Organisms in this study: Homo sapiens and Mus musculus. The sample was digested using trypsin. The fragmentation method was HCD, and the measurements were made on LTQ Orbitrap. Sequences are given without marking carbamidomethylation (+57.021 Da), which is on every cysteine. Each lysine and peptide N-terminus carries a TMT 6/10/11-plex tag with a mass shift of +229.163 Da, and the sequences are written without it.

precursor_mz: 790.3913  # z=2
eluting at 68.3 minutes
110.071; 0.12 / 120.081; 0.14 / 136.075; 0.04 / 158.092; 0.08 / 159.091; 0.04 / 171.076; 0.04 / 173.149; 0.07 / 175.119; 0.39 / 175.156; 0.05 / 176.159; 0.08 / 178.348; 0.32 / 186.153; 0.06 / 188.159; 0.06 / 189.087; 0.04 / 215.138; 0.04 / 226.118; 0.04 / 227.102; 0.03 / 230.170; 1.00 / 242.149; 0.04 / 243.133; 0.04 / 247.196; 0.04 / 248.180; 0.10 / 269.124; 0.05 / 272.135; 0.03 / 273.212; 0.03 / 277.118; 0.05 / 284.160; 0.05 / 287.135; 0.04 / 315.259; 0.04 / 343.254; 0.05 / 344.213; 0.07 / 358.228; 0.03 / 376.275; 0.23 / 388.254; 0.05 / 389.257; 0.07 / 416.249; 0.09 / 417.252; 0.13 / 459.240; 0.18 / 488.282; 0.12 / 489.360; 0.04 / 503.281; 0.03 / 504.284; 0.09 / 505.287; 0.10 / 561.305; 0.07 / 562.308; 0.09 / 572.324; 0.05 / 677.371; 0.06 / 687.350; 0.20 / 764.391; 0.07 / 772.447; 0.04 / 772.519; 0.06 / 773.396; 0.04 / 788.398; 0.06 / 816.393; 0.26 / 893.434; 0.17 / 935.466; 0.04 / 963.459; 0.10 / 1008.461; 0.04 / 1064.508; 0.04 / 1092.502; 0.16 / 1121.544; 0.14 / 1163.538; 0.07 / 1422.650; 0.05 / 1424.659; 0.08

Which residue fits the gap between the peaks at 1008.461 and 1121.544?
A difference of 113.083 is observed; it matches leucine or isoleucine (L/I), residue mass 113.084.

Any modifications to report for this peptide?
Negative.

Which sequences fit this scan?
1. NDLDEFEALER (prob. 0.99)

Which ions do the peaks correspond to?
y1 +R 175.119, y4 +ALE 488.282, y6 +FE 764.391, y7 +E 893.434, y8 +D 1008.461, y9 +L 1121.544, b1 +N 344.213, b2 +D 459.240, b3 +L 572.324, b4 +D 687.350, b5 +E 816.393, b6 +F 963.459, b7 +E 1092.502, b8 +A 1163.538, y1-NH3 158.092, y2-NH3 287.135, a5 788.398, a6 935.466, a7 1064.508, immonium F 120.081, cleaved tag 230.170

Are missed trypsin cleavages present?
No site was missed.

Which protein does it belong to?
Centromere-associated protein E (CENPE, Q02224, Homo sapiens), residues 532 to 542.